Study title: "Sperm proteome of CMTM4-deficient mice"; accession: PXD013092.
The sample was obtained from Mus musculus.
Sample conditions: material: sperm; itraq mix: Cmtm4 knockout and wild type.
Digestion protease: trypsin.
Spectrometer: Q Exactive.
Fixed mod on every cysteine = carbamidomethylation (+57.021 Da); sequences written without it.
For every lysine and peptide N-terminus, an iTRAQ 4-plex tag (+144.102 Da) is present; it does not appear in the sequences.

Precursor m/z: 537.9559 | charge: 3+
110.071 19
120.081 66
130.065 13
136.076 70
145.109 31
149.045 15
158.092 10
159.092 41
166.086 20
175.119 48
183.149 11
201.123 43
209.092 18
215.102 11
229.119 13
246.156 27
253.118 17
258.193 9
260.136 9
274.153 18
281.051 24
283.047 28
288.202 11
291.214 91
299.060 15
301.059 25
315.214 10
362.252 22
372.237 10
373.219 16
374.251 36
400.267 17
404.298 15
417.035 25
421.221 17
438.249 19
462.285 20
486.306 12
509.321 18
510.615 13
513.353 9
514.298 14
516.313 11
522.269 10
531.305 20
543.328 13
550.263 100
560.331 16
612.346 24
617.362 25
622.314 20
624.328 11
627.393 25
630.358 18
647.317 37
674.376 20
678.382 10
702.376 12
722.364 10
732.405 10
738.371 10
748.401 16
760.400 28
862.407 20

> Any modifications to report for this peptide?
The answer is no.

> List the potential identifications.
DLIGSYAMTELVR, probability 99%

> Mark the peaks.
Y immonium 136.076
cleaved tag 145.109
y1-NH3+ 158.092
y1+ 175.119
b1+ 260.136
b2+ 373.219
b3+ 486.306
y4+ 516.313
b4+ 543.328
b5-H2O+ 612.346
y5+ 617.362
b5+ 630.358
y6+ 748.401

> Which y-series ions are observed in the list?
y1, y4, y5 and y6.

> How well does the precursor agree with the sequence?
The error is -0.1 ppm, given a calculated m/z of 537.9559.

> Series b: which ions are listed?
b1, b2, b3, b4 and b5.

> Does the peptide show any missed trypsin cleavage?
There are none.